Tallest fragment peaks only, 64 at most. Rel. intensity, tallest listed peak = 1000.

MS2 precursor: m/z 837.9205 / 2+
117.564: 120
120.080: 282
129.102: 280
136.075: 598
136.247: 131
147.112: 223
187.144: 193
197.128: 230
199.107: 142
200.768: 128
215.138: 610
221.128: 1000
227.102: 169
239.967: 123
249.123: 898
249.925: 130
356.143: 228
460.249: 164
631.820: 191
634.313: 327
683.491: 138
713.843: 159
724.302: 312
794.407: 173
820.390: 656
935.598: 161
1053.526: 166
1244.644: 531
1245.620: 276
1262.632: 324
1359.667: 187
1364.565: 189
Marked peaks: {"460.249": "y4", "634.313": "y6", "820.390": "y7", "215.138": "b2", "197.128": "b2-H2O", "187.144": "a2"}
Best candidate: ITTDPVDLWSSPTSR
Conf.: 0.90
PTMs: none
Molecular formula: C73H115N19O26
Mass error: +0.2 ppm
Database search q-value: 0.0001
Protein match: SSD domain-containing protein (TRIADDRAFT_28666, B3S409)
Position in protein: 319-333

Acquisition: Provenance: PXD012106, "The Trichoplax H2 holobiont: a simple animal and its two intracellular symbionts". Organism of origin: Trichoplax sp. H2. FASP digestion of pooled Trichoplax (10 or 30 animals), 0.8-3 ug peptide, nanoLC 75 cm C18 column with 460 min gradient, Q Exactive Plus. Experimental condition: material: whole animals. Proteins were digested with trypsin. The fragments were produced by HCD.